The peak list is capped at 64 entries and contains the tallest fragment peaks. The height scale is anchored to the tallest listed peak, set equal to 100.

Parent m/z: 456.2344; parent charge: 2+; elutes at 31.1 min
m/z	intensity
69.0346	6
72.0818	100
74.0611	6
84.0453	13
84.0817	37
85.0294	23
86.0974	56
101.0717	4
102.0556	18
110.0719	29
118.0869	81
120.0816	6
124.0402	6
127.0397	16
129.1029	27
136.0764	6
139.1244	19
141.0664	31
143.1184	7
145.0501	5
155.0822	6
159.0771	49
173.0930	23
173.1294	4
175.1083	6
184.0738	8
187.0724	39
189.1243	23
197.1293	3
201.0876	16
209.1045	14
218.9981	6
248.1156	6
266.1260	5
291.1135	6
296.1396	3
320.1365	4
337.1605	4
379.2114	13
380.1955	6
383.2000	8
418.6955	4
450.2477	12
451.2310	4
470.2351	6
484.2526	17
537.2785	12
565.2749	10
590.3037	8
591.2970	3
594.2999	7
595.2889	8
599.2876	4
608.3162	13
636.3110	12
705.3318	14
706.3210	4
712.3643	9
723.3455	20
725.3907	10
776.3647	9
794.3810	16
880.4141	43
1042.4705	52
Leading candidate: GELQHASAV
Conf.: almost certain, 99%
PTMs: none | Molecular formula: C38H62N12O14 | Mass error: +3.7 ppm | Source protein: Mitotic checkpoint serine/threonine-protein kinase BUB1 (BUB1, O43683) | Species: Homo sapiens | Order not shown by the fragments: G1-E2, L3-Q4
Identified fragments: 72.08 immonium V; 118.09 y1; 86.10 immonium L/I; 159.08 a2; 187.07 b2; 110.07 immonium H; 189.12 y2; 723.35 b7; 102.06 immonium E; 484.25 y5; 794.38 b8; 209.10 HA internal; 705.33 b7-H2O; 84.05 immonium E-H2O; 608.32 a6; 379.21 LQH internal; 636.31 b6; 537.28 a5; 450.25 LQHA internal; 725.39 y7; 565.27 b5; 776.36 b8-H2O; 595.29 y6-NH3; 594.30 y6-H2O; 266.13 QH internal; 706.32 b7-NH3; 101.07 immonium Q; 337.16 QHA internal

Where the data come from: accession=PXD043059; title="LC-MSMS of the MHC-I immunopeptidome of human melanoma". Sample species: Homo sapiens. Sample details: extract: MHC class I immunoprecipitated peptides. Protease treatment was omitted before the peptides were measured. The spectra were recorded on orbitrap.